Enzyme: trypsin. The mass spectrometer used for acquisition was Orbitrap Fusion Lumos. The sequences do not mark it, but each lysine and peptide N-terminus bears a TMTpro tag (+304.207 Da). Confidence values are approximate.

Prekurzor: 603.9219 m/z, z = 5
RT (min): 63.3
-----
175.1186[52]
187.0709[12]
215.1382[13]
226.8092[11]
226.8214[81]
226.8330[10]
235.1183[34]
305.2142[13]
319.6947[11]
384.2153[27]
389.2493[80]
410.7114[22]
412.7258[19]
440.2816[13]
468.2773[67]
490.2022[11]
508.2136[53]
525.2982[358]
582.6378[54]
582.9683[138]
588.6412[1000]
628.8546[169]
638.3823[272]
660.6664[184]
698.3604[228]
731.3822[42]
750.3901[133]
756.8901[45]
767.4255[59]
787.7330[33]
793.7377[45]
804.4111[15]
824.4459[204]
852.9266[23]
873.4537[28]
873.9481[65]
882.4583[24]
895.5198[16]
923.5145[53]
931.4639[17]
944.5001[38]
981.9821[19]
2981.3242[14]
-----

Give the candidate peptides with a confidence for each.
1. YGLEGVITDPHTGDRRPLTEDTLR [confident]

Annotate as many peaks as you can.
175.1186 y1; 187.0709 int. EG; 215.1382 int. IT; 235.1183 int. PH; 305.2142 cleaved tag; 389.2493 y3; 440.2816 a1; 468.2773 b1; 508.2136 int. PHTGD; 525.2982 b2; 588.6412 y15^3+; 628.8546 y10^2+; 638.3823 b3; 660.6664 y17^3+; 698.3604 y18^3+; 731.3822 y19^3+; 750.3901 y20^3+; 756.8901 y13-NH3^2+; 767.4255 b4; 824.4459 b5; 873.4537 y15-H2O^2+; 873.9481 y15-NH3^2+; 882.4583 y15^2+; 895.5198 a6; 923.5145 b6; 931.4639 y16-NH3^2+; 944.5001 y8; 981.9821 y17-NH3^2+